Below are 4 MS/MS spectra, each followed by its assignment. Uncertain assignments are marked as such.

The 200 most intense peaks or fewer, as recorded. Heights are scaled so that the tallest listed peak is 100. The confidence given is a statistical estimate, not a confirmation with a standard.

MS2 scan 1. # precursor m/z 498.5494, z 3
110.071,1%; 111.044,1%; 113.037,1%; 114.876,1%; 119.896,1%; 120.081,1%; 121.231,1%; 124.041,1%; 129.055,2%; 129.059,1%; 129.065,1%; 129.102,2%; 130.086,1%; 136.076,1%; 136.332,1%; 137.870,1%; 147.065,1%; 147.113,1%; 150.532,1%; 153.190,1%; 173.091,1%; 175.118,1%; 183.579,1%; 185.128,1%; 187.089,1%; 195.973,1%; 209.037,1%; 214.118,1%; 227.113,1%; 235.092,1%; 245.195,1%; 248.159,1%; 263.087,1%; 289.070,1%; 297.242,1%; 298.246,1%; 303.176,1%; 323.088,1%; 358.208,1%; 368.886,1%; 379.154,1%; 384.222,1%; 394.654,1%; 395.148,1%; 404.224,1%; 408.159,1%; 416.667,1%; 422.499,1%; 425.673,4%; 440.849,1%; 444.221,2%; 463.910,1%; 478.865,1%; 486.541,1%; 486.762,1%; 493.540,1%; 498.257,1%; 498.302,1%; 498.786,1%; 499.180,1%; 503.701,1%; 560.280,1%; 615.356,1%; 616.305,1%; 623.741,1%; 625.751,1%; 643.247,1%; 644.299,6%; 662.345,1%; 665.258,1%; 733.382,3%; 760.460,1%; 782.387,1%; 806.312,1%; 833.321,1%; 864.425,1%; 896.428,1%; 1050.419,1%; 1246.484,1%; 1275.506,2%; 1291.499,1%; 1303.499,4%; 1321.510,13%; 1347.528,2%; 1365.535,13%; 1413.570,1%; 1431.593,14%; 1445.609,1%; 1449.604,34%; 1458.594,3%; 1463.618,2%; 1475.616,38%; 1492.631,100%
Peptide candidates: unknown

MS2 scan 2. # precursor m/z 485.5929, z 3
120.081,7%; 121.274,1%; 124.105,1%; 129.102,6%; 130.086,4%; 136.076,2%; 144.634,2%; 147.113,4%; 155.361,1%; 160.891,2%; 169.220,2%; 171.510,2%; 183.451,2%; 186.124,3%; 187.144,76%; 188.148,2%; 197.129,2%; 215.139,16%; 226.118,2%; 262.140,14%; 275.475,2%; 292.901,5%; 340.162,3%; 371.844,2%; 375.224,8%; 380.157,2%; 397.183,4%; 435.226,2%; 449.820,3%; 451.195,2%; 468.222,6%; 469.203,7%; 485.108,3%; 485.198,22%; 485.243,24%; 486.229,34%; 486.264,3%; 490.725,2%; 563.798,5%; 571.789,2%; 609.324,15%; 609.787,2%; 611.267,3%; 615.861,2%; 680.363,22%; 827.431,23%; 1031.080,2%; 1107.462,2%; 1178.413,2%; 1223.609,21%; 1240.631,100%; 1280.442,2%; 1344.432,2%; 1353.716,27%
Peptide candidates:
- TLNNK(+57.02)FASFIDK [0.75]
Assignments:
| m/z | ion |
|---|---|
| 120.081 | imm(F) |
| 129.102 | y1-H2O |
| 130.086 | y1-NH3 |
| 147.113 | y1 |
| 187.144 | a2 |
| 188.148 | a2 13C |
| 197.129 | b2-H2O |
| 215.139 | b2 |
| 262.140 | y2 |
| 375.224 | y3 |
| 563.798 | y9 2+ |
| 609.324 | y5 |
| 680.363 | y6 |
| 827.431 | y7 |
| 1223.609 | y10-NH3 |
| 1240.631 | y10 |
| 1353.716 | y11 |

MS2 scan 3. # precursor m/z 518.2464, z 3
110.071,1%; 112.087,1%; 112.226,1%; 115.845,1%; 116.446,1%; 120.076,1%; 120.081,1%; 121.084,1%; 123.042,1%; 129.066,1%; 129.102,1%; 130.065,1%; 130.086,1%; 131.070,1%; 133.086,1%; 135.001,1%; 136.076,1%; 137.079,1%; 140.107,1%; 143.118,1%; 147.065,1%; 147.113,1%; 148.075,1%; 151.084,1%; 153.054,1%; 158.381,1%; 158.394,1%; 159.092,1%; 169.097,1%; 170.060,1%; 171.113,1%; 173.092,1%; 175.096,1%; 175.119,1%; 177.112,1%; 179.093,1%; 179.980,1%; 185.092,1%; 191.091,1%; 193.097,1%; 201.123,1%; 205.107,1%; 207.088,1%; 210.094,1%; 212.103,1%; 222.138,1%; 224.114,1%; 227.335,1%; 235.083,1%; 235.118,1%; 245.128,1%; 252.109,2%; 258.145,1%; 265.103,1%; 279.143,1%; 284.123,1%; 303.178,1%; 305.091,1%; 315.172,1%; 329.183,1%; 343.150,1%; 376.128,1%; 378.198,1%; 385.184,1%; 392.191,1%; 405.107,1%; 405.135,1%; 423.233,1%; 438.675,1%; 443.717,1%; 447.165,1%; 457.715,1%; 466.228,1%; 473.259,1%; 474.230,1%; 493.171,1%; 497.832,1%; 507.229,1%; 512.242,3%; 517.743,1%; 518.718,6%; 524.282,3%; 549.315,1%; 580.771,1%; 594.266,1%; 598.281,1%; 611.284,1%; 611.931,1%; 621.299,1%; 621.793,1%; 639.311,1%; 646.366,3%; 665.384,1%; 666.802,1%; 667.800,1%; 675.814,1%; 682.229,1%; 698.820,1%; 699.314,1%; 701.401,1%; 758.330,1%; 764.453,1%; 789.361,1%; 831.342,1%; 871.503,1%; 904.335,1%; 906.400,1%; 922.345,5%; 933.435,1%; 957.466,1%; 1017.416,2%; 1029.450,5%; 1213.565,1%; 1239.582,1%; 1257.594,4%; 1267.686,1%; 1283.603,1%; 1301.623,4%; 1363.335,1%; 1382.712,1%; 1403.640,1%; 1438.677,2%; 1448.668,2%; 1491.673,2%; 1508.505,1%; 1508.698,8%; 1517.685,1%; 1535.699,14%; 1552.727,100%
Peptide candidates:
- NHPGLLLMDTTFR, carrying a calcium ion in place of two protons (+37.947 Da) at an undetermined site [0.40]
Assignments:
| m/z | ion |
|---|---|
| 110.071 | imm(H) |
| 112.087 | imm(R-NH3) |
| 120.081 | imm(F) |
| 121.084 | imm(F) 13C |
| 175.119 | y1 |
| 224.114 | a2 |
| 235.083 | b2-NH3 |
| 252.109 | b2 |
| 423.233 | y3 |
| 512.242 | p-H2O 3+ |
| 524.282 | y4 |
| 1029.450 | b9 |
| 1283.603 | y11-H2O |
| 1301.623 | y11 |
| 1438.677 | y12 |
| 1552.727 | p |

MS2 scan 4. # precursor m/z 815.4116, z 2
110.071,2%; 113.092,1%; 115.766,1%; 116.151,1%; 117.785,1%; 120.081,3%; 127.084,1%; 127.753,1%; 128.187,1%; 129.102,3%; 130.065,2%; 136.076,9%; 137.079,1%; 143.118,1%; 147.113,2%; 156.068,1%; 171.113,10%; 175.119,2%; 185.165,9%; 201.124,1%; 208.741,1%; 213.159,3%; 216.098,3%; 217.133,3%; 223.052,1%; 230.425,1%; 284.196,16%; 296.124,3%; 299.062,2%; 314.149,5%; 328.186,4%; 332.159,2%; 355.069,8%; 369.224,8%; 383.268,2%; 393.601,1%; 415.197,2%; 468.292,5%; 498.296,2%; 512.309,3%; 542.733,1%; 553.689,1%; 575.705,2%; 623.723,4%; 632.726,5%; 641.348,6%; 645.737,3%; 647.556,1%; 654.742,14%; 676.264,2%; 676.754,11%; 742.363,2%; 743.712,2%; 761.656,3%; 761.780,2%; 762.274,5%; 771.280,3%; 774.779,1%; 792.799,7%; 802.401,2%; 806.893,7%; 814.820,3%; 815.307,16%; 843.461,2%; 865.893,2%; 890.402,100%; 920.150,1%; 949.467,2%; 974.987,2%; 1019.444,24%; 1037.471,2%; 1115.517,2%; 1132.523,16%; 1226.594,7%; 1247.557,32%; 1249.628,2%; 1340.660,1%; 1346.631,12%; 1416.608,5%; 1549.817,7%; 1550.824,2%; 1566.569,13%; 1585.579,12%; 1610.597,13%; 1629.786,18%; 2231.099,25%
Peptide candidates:
- AVLVDLEPGTMDS(+27.99)VR [0.45]
- AVLVDLEPGT(+27.99)MDSVR [0.40]
The site of the modification is ambiguous.
Assignments, taking the likeliest candidate:
| m/z | ion |
|---|---|
| 143.118 | a2 |
| 171.113 | b2 |
| 175.119 | y1 |
| 185.165 | internal-VL-CO |
| 213.159 | internal-VL |
| 284.196 | b3 |
| 328.186 | internal-LVD |
| 383.268 | b4 |
| 498.296 | b5 |
| 806.893 | p-NH3 2+ |
| 890.402 | y8 |
| 1019.444 | y9 |
| 1132.523 | y10 |
| 1247.557 | y11 |
| 1346.631 | y12 |

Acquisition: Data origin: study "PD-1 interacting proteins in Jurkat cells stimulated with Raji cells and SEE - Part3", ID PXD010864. The sample was obtained from Homo sapiens. Proteins were cut into peptides with trypsin. The experiment used Orbitrap Fusion Lumos as its mass spectrometer. Note that fragments of known charge are reported as if singly charged.